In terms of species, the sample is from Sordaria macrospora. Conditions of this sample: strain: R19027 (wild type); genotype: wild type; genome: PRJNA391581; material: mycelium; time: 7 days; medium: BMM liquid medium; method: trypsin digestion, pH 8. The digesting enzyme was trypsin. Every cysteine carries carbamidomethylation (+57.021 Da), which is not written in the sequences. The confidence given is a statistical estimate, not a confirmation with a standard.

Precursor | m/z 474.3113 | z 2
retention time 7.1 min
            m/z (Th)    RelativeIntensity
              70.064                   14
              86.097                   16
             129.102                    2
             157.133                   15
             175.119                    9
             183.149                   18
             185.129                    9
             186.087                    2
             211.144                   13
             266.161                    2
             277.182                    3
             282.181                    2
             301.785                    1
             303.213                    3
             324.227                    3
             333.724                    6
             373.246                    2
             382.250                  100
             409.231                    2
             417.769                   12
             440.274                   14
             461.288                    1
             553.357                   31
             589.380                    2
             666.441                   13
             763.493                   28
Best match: LAPLLHKR [99%]
Monoisotopic mass: 946.6076 Da
Mass error: +0.5 ppm
Share of listed intensity explained: 97%
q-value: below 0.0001
Species: Sordaria macrospora
Observed mass: 946.608 Da
Annotation:
- 70.064: imm P
- 86.097: imm L/I
- 157.133: a2
- 175.119: y1
- 183.149: int PL-CO
- 185.129: b2
- 211.144: int PL
- 266.161: int HK
- 277.182: y4++
- 282.181: b3
- 303.213: y2
- 324.227: int PLL
- 333.724: y5++
- 382.250: y6++
- 417.769: y7++
- 440.274: y3
- 461.288: int PLLH
- 553.357: y4
- 589.380: int PLLHK
- 666.441: y5
- 763.493: y6